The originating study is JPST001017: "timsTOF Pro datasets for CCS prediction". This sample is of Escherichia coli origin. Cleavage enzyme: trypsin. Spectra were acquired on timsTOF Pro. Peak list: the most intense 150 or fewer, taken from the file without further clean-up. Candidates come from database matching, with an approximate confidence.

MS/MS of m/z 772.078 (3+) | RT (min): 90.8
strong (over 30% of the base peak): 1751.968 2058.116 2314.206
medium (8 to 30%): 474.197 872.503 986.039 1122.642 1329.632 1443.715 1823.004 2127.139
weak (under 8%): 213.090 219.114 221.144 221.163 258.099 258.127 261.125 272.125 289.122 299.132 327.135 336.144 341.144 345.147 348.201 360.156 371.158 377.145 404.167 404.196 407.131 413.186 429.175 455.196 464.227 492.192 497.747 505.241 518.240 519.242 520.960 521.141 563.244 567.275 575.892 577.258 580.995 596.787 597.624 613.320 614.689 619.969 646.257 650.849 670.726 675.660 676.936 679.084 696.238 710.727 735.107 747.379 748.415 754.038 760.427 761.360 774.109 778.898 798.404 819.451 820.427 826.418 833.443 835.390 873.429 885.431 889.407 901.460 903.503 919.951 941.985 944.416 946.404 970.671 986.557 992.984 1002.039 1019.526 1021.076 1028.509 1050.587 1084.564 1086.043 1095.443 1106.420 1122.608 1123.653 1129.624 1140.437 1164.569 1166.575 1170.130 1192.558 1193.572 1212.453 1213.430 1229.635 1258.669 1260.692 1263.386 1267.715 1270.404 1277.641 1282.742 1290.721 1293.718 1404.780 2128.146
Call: DAASFAPLHNPAHLIGIEEALK
Posterior probability: 90%
Lower-ranked matches: none found
Molecular formula: C105H164N28O31 | Matched intensity: 44% | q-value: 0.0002 | Taxon: Escherichia coli | Measured neutral mass: 2313.212 Da | Stretches of unproven order: D1-F5, P7-H9, P11-A12, I15-L21
Assignments: PLH internal = 348.201, b5-H2O = 474.197, b6 = 563.244, b12++ = 596.787, b16-NH3++ = 798.404, y15-NH3++ = 819.451, y8 = 872.503, y17-NH3++ = 903.503, b21++ = 1084.564, y10 = 1122.642, y10 iso1 = 1123.653, a12 = 1164.569, b12 = 1192.558, y12 = 1290.721, b13 = 1329.632, y13 = 1404.780, y16 = 1751.968, y17 = 1823.004, p = 2314.206